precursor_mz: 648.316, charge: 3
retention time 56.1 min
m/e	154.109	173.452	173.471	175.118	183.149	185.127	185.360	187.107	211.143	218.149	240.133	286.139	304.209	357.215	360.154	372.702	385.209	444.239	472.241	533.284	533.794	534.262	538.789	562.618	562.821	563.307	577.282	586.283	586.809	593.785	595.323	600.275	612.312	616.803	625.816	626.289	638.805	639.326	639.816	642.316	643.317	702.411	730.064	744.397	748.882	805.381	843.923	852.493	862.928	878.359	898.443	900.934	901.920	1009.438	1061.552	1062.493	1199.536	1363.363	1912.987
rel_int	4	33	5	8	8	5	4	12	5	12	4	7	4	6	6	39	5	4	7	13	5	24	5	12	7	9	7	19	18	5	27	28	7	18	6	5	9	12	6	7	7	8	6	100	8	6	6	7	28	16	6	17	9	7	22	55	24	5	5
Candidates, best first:
#1 AADGEYRDIAHPINSGTR	highly likely
Chemical formula: C81H127N27O29; Calculated monoisotopic mass: 1941.9293 Da; Intensity explained: 47%; Bonds covered: 7 of 17; Protein match: Putative septation protein SpoVG (spoVG, C0CUS4); Position in protein: 52-69; Organism: [Clostridium] asparagiforme; Precursor neutral mass: 1941.926 Da
Labelled peaks: 175.12 y1, 534.26 y5, 744.40 y7, 372.70 y7++, 533.28 y10++, 562.62 y15+++, 900.93 y16++, 878.36 b8, 1062.49 b10, 1199.54 b11, 600.28 b11++, 642.32 parent-H2O+++, 183.15 internal PI-CO, 185.13 internal IA, 211.14 internal PI

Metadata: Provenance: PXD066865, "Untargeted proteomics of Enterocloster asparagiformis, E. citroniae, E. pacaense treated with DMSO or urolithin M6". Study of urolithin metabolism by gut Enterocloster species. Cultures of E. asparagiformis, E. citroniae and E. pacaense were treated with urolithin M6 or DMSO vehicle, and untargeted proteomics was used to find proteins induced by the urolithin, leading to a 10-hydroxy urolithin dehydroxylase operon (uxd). Sample conditions: material: cell lysate; treatment: vehicle (DMSO); time: 4 h. The enzyme used for digestion was trypsin. Analysis was carried out on Orbitrap Fusion.